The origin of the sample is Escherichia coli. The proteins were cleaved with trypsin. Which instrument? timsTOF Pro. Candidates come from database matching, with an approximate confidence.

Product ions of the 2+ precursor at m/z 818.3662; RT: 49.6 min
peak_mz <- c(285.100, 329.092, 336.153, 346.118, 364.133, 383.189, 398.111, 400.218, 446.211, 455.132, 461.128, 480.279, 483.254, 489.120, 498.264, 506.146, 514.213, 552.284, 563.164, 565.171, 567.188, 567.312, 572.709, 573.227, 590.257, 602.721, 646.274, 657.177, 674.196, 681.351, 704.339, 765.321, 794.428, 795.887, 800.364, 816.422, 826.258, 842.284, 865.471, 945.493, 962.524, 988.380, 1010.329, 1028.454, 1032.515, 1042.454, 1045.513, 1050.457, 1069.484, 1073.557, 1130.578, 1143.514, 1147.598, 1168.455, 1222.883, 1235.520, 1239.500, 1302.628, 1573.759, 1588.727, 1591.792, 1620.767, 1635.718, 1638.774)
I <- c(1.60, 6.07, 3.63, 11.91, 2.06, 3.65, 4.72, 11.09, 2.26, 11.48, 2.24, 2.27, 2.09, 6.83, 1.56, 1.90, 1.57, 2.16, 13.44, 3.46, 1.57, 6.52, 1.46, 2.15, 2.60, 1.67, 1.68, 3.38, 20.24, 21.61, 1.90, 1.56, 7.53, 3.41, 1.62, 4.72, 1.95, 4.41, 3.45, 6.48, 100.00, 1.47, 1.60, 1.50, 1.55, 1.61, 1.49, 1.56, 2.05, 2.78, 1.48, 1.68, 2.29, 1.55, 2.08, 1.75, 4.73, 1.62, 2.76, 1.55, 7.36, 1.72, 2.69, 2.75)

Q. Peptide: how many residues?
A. 15 residues.

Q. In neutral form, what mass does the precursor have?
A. A neutral mass of 1634.718 Da follows from (m/z − 1.00728) × 2.

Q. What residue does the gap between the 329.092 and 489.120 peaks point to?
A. With a residue mass of 160.031, cysteine (C) with carbamidomethylation matches the gap of 160.028.

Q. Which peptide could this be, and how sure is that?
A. [Gln->pyro-Glu]-QGC[Carbamidomethyl]C[Carbamidomethyl]GQPAINSGYIK
Confidence: 99%
Other candidates: none close

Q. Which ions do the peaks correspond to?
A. 329.092 b3 | 480.279 y4 | 483.254 internal PAINS | 489.120 b4 | 506.146 internal C[Carbamidomethyl]C[Carbamidomethyl]GQ | 567.312 y5 | 657.177 b6-NH3 | 674.196 b6 | 681.351 y6 | 794.428 y7 | 842.284 b8 | 865.471 y8 | 945.493 y9-NH3 | 962.524 y9 | 1073.557 y10-NH3 | 1130.578 y11-NH3 | 1147.598 y11 | 1635.718 p

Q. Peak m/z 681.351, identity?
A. The annotation at m/z 681.351 is y6, which stands for the last 6 residues (NSGYIK), charge 1+.